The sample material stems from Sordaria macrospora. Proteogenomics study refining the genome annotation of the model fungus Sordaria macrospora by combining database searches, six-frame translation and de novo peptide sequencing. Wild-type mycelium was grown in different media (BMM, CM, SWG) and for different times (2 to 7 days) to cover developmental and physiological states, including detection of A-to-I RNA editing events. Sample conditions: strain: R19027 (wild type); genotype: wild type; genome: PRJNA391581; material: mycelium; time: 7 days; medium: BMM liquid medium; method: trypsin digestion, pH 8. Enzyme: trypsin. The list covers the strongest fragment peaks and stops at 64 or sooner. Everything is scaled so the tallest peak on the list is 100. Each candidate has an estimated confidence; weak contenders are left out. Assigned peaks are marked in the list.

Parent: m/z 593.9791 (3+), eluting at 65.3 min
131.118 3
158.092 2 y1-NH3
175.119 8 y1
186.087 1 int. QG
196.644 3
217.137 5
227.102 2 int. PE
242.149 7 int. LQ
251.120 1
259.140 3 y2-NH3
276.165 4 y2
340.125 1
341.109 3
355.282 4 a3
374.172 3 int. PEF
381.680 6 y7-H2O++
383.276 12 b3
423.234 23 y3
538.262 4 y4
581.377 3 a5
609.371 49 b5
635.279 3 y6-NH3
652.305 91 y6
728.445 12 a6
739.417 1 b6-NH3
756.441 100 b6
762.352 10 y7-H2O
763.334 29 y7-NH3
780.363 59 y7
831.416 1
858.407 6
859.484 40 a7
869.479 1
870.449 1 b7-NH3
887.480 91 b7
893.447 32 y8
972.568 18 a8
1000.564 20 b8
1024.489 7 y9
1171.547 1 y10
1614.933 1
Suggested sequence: RIIPEFMLQGGDFTR
Conf.: 99%
Mods: none | Elemental formula: C80H126N22O22S | Theoretical neutral mass: 1778.9138 Da | Mass error: +1.0 ppm | Share of listed intensity explained: 96% | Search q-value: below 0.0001 | Termini: one end was not made by the enzyme